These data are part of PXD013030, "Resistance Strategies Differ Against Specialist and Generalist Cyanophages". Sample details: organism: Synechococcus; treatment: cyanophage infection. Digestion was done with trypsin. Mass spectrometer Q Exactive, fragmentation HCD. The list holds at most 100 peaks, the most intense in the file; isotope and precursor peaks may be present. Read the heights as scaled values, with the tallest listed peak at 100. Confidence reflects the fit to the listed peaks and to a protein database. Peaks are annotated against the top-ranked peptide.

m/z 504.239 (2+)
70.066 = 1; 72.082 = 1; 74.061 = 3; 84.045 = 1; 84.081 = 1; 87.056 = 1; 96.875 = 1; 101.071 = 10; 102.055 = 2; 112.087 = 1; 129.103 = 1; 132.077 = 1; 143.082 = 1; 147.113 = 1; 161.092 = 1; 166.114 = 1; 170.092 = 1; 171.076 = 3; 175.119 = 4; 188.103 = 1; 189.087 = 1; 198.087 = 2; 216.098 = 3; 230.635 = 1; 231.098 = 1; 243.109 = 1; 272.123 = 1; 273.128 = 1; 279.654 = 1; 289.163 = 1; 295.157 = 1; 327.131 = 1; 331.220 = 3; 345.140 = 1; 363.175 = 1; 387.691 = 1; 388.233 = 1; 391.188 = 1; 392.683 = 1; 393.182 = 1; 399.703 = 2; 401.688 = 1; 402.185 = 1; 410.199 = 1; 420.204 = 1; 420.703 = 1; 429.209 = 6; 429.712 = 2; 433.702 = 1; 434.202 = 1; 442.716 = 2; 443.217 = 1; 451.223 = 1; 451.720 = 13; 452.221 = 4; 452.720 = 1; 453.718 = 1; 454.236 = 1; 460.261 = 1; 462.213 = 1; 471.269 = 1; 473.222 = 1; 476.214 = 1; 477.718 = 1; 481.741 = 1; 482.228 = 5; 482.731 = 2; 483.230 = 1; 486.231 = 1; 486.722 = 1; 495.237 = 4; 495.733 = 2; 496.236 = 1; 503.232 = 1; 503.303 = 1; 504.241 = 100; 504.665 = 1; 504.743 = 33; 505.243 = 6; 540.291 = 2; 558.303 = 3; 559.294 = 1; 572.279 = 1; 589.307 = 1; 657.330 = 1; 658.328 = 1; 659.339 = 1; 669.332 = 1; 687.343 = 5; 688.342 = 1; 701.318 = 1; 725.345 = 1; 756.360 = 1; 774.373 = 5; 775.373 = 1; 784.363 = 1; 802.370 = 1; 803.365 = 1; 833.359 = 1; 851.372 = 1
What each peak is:
ion	m/z
y1 +R	175.119
y2 +R	331.220
y3 +E	460.261
y4 +E	589.307
y4^2+	295.157
y6^2+ +TE	410.199
y7^2+ +S	453.718
b2 +TS	189.087
b7	833.359
y4-NH3	572.279
y5-NH3	701.318
y6-NH3	802.370
y6-NH3^2+	401.688
b2-H2O	171.076
b3-H2O	272.123
a1	74.061
a2	161.092
prec-H2O^2+	495.237
prec^2+	504.241
imm(E-H2O)	84.045
imm(E)	102.055
imm(R-NH3)	112.087
prec^2+ iso1	504.743
prec^2+ iso2	505.243
Putative peptide: TSTEEERR (confidence 90%)
Theoretical neutral mass: 1006.4680 Da; Bonds covered: 6 of 7; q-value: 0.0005; Observed mass: 1006.463 Da; Residues whose order the peaks leave open: T3-E4